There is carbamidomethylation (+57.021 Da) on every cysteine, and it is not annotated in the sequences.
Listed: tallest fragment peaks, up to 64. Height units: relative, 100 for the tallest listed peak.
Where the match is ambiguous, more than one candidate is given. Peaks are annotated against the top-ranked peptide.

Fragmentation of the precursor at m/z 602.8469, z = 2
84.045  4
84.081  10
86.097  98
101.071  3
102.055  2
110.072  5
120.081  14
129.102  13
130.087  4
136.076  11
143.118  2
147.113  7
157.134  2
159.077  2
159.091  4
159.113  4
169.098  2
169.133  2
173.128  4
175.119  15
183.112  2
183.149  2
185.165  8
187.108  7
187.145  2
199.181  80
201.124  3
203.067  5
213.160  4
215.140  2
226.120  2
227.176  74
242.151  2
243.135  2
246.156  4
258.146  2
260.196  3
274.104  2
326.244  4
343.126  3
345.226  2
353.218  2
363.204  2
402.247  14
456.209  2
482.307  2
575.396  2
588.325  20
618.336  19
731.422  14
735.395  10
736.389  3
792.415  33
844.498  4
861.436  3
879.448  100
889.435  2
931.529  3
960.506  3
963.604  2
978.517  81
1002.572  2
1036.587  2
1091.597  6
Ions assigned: 175.12: y1 +R, 246.16: y2 +A, 345.23: y3 +V, 402.25: y4 +G, 588.33: y5 +W, 735.40: y6 +F, 792.42: y7 +G, 879.45: y8 +S, 978.52: y9 +V, 1091.60: y10 +L, 227.18: b2 +LL, 326.24: b3 +V, 861.44: y8-H2O, 960.51: y9-H2O, 199.18: a2, 159.11: int(VS-CO), 169.10: int(VS-H2O), 185.17: int(LV-CO), 187.11: int(VS), 213.16: int(LV), 86.10: Imm-L/I, 120.08: Imm-F, 159.09: Imm-W
Candidates, best first:
  LLVSGFWGVAR [very high, 99%]
PTMs: none | Elemental formula: C58H89N15O13 | Calculated monoisotopic mass: 1203.6764 Da | Explained intensity: 78% | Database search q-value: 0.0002 | Order not shown by the fragments: none

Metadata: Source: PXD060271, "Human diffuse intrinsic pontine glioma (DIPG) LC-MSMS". The sample was prepared from Homo sapiens. Conditions of this sample: material: cells; extract: anti-Flag immunoprecipitation. Proteins were cut into peptides with trypsin. Note that the data were acquired on Q Exactive HF with HCD fragmentation.